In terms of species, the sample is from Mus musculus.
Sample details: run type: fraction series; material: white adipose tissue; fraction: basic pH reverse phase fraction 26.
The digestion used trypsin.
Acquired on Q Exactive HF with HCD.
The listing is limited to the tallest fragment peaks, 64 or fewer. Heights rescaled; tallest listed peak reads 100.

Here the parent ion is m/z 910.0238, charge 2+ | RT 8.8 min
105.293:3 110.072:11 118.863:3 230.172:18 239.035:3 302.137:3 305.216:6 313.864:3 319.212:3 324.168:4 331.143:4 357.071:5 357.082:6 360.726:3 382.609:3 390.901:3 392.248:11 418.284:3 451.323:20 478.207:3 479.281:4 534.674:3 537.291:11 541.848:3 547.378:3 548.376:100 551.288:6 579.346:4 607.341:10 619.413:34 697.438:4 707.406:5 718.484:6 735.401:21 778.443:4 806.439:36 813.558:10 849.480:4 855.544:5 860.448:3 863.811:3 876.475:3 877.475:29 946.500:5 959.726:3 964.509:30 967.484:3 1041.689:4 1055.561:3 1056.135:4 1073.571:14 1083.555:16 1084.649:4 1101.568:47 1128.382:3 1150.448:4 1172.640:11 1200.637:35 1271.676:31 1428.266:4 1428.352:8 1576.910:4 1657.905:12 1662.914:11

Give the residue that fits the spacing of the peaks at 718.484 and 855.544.
A difference of 137.060 is observed; it matches histidine (H), residue mass 137.059.

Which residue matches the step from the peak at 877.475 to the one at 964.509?
The interval measures 87.034 and matches serine (S), residue mass 87.032.

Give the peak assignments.
451.323 → y1 +K(tmtpro)
548.376 → y2 +P
619.413 → y3 +A
718.484 → y4 +V
855.544 → y5 +H
1084.649 → y8 +AAS
392.248 → b1 +(tmtpro)-S
479.281 → b2 +S
607.341 → b3 +Q
735.401 → b4 +Q
806.439 → b5 +A
877.475 → b6 +A
964.509 → b7 +S
1101.568 → b8 +H
551.288 → b8++
1200.637 → b9 +V
1271.676 → b10 +A
860.448 → b6-NH3
946.500 → b7-H2O
1083.555 → b8-H2O
579.346 → a3
707.406 → a4
778.443 → a5
849.480 → a6
1073.571 → a8
1172.640 → a9
324.168 → SHV internal
110.072 → H immonium
305.216 → cleaved tag

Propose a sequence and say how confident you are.
1) (tmtpro)-SSQQAASHVAPK(tmtpro), 99%

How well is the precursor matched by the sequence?
Theory gives m/z 910.0195; the error is then +4.7 ppm.